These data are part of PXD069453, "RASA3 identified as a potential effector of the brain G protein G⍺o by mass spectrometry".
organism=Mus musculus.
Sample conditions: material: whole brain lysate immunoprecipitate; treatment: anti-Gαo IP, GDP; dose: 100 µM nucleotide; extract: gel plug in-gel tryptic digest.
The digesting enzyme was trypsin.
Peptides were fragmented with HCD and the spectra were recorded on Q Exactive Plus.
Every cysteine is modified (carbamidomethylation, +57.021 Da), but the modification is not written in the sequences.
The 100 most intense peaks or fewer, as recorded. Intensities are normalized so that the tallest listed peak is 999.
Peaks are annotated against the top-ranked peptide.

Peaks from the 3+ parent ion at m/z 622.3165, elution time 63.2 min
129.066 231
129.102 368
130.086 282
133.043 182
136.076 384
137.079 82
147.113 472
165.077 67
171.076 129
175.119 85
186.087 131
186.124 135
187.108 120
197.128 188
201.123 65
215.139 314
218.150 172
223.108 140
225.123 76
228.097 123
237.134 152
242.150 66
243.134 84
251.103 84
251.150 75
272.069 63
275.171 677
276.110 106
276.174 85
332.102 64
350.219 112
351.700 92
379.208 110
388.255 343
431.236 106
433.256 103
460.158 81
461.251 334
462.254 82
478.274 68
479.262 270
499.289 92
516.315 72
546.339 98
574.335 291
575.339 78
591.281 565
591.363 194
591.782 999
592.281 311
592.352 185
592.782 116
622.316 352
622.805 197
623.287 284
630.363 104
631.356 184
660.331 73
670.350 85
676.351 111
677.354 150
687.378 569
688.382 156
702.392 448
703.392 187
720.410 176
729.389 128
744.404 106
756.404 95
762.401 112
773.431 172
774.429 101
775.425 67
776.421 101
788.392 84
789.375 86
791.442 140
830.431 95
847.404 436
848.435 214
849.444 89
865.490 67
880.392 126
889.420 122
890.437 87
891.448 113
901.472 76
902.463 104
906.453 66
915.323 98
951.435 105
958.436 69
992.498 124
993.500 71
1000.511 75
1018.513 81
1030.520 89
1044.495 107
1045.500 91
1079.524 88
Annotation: none
Potential peptides: no reliable match
Precursor neutral mass: 1863.928 Da